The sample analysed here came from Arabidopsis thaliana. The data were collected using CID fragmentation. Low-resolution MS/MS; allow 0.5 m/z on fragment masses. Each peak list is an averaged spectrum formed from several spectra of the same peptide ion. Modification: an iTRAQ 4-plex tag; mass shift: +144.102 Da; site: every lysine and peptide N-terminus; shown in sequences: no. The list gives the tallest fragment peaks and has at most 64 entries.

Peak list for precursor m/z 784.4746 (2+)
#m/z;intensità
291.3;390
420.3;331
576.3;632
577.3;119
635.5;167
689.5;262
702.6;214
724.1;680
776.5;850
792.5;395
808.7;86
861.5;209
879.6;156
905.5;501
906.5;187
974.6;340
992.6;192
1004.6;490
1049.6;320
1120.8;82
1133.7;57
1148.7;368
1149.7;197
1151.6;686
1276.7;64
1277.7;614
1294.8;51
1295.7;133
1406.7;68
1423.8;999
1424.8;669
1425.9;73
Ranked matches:
1. KFVESLGVEK: 99%
PTMs: only the fixed ones | Formula: C64[13C]9H122N15[15N]3O19 | Monoisotopic mass: 1566.9347 Da | Intensity explained: 71% | Cleavages seen: 9 of 9 | Taxon: Arabidopsis thaliana | Order not fixed by the main ion series: none
Interpreted peaks:
776.5,y6
1151.6,y9
576.3,y4
1277.7,b9
905.5,y7
1004.6,y8
792.5,b4
291.3,y1
1148.7,b8
974.6,b6-H2O
420.3,y2
1049.6,b7
689.5,y5
861.5,b5-H2O
1149.7,b8 isotope
992.6,b6
906.5,y7 isotope
635.5,a3
879.6,b5
577.3,y4 isotope
1120.8,a8
1133.7,y9-H2O